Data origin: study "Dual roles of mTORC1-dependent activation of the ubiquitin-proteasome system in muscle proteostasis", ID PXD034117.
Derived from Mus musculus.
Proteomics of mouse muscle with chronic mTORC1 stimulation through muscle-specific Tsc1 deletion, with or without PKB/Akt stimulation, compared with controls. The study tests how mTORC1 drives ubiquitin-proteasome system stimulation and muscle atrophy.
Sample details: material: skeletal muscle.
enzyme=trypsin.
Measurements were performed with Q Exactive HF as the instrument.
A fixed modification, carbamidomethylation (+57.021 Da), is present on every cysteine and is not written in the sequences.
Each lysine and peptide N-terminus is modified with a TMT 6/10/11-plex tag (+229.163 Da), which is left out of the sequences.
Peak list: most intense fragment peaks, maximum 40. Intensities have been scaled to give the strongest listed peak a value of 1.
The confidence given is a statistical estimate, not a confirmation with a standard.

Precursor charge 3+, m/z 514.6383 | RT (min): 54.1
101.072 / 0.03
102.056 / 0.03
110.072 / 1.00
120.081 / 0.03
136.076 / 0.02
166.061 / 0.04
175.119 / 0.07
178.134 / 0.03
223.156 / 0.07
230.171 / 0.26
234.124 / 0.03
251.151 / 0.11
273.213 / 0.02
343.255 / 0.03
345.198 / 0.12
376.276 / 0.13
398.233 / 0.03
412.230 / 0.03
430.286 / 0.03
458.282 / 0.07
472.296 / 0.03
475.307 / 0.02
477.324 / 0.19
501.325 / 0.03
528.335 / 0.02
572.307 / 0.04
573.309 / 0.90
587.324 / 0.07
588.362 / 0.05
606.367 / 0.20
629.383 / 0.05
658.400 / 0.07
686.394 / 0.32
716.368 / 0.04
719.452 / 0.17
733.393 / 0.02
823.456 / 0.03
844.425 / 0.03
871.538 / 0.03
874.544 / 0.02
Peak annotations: [(102.056, "E immonium"), (110.072, "H immonium"), (223.156, "internal LH-CO"), (230.171, "intact tag"), (251.151, "internal LH"), (345.198, "b1"), (376.276, "y1"), (412.230, "b5(2+)"), (430.286, "a2"), (458.282, "b2"), (477.324, "y2"), (573.309, "b3"), (588.362, "y3-H2O"), (606.367, "y3"), (658.400, "a4"), (686.394, "b4"), (719.452, "y4"), (823.456, "b5")]
Best match: DIDLHLETK
Estimated probability: 99%
Modifications: only the fixed ones
Formula: C63[13C]8H118N14[15N]2O21
Precursor mass error: +4.2 ppm
Bond coverage: 8 of 8
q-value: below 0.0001